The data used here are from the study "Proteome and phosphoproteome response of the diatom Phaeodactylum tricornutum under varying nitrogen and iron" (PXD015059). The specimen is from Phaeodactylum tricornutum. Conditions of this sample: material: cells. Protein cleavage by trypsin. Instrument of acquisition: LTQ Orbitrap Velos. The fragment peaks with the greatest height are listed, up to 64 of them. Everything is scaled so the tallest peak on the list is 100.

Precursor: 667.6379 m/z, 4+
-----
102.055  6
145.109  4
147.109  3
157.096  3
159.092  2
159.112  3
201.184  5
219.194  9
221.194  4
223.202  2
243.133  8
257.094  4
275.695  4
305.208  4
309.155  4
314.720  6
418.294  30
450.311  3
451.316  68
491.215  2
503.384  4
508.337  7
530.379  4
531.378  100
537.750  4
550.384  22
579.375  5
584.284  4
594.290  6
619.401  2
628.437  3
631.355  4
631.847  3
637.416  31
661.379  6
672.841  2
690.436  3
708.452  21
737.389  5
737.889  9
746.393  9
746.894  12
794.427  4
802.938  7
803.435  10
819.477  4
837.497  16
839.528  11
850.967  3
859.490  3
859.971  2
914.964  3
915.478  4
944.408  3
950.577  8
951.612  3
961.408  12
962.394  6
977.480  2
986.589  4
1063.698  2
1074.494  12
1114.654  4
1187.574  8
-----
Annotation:
y1	451.316
y2	550.384
y2 2+	275.695
y3	637.416
y4	708.452
y5	837.497
y6	950.577
b1	418.294
b2	531.378
b3	628.437
b5	839.528
b6	986.589
b7	1114.654
y3-H2O	619.401
y4-H2O	690.436
y5-H2O	819.477
a2	503.384
internal EL	243.133
internal PPN	309.155
internal M[Oxidation]TEL	491.215
internal PPNFQ	584.284
E immonium	102.055
First choice: [iTRAQ8plex]-LLPPNFQM[Oxidation]TELLLEASVK[iTRAQ8plex] - near certain
Mods: an iTRAQ 8-plex tag on the N-terminus, oxidation on M8 and an iTRAQ 8-plex tag on K18; Monoisotopic mass: 2666.5178 Da; Error: +1.7 ppm; Explained intensity: 63%; Cleavages seen: 12 of 17; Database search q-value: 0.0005; Protein match: NADH:ubiquinone reductase (non-electrogenic) (PTTT1_LOCUS53510, A0A8J9TFD5); Position in protein: 414-431; Taxon: Phaeodactylum tricornutum; Observed mass: 2666.522 Da; Order not shown by the fragments: P4-N5, M8-L12